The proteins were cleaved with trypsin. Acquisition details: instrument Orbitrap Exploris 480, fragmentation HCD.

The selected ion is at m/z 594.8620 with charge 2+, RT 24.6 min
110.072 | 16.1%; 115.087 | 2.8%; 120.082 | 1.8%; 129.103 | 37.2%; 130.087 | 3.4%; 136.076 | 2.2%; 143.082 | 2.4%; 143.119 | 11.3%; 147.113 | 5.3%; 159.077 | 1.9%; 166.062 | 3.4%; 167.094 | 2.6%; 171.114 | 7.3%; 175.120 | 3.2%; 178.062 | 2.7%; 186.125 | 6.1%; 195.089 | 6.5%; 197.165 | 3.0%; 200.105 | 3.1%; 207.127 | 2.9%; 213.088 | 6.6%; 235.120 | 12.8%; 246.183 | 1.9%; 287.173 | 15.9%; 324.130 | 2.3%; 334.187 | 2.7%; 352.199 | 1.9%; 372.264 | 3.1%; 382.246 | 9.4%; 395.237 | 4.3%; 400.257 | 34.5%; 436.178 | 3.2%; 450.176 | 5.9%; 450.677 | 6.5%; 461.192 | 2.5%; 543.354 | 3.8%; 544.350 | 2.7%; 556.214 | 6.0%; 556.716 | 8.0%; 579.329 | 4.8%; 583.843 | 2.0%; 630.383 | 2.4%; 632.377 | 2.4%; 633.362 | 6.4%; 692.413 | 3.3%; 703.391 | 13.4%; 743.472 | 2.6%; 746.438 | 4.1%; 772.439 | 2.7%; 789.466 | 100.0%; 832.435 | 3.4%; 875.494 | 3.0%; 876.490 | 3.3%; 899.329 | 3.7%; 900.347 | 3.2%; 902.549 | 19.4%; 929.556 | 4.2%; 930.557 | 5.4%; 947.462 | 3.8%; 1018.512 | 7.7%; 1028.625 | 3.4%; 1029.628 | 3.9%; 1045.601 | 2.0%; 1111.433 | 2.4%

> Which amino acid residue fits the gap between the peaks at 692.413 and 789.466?
The gap equals 97.053 and corresponds to proline (P), which has a residue mass of 97.053.

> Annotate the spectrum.
175.120 y1 +R | 579.329 y5 | 692.413 y6 +I | 789.466 y7 +P | 395.237 y7++ | 902.549 y8 +L | 159.077 b2 +TG | 287.173 b3 +K | 400.257 b4 +L | 772.439 y7-NH3 | 382.246 b4-H2O | 372.264 a4 | 143.119 int(IG-CO) | 171.114 int(IG) | 186.125 int(GK) | 120.082 imm F

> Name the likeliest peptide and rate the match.
1. TGKLPIGTFVR (99%)
Probably mixed in: AAGLELGTTGGIK/2 at m/z 594.34, with 143.082 b2 | 147.113 y1 | 200.105 b3 | 633.362 y7 | 875.494 y9 | 1045.601 y11